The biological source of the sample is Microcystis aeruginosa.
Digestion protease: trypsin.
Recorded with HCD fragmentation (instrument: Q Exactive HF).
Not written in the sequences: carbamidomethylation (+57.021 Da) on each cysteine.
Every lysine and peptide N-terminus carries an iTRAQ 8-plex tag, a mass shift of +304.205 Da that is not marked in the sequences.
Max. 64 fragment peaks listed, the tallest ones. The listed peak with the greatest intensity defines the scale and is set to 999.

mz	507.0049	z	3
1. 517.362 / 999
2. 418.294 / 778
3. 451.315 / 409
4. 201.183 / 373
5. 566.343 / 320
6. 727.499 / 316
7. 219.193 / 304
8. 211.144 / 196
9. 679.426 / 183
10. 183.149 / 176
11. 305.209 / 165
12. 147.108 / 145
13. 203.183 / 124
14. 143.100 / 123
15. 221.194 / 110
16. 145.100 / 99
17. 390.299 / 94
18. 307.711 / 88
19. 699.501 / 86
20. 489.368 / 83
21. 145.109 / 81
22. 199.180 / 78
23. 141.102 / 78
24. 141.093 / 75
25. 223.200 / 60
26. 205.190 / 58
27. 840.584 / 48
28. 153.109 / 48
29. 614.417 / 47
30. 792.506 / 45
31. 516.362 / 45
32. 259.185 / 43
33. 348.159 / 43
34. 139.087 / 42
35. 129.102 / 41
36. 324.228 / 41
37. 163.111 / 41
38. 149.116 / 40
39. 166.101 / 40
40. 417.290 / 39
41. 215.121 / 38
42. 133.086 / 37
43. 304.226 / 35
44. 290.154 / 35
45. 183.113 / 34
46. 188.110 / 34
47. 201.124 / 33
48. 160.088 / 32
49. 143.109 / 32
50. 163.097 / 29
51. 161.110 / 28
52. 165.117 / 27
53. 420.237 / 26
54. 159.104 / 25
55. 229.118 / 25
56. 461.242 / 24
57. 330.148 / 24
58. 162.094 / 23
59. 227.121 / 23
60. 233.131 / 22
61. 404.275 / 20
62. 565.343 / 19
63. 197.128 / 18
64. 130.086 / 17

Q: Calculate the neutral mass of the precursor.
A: Result 1517.993 Da; calc: (m/z − 1.00728) × 3.

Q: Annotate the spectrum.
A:
m/z 451.315: y(1) +K
m/z 566.343: y(2) +D
m/z 679.426: y(3) +L
m/z 792.506: y(4) +I
m/z 418.294: b(1) +L
m/z 517.362: b(2) +V
m/z 614.417: b(3) +P
m/z 727.499: b(4) +L
m/z 840.584: b(5) +I
m/z 390.299: a(1)
m/z 489.368: a(2)
m/z 699.501: a(4)
m/z 183.149: int PL-CO
m/z 197.128: int VP
m/z 201.124: int LD-CO
m/z 211.144: int PL
m/z 229.118: int LD
m/z 324.228: int PLI
m/z 305.209: tag ion

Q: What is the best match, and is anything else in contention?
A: LVPLILDK
Confidence: 99%

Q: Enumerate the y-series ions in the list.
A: y1, y2, y3 and y4.